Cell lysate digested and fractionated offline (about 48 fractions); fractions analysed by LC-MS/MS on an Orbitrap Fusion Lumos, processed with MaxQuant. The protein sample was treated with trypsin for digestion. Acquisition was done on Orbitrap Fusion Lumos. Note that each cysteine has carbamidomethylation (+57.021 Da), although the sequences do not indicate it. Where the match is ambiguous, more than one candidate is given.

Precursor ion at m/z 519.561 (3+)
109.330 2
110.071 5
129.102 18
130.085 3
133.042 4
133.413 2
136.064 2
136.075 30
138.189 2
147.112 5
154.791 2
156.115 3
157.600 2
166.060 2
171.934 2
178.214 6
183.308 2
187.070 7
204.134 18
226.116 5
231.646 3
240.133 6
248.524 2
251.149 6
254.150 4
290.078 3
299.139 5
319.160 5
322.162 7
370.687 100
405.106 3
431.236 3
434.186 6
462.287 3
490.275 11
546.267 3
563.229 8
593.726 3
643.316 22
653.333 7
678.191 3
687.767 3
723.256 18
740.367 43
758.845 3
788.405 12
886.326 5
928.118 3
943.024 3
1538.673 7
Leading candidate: EKLHYYCEDDGK (99%)
Mods: only the fixed ones
Molecular formula: C67H97N17O24S
Theoretical neutral mass: 1555.6613 Da
Share of listed intensity explained: 36%
Bonds covered: 8 of 11
Neutral mass: 1555.661 Da
Annotation:
- 110.07: immonium H
- 129.10: y1-H2O
- 130.09: y1-NH3
- 133.04: immonium C(cam)
- 136.08: immonium Y
- 147.11: y1
- 204.13: y2
- 240.13: b2-H2O
- 319.16: y3
- 405.11: int CED
- 434.19: y4
- 490.28: b4-H2O
- 563.23: y5
- 593.73: y9 2+
- 653.33: b5-H2O
- 723.26: y6
- 886.33: y7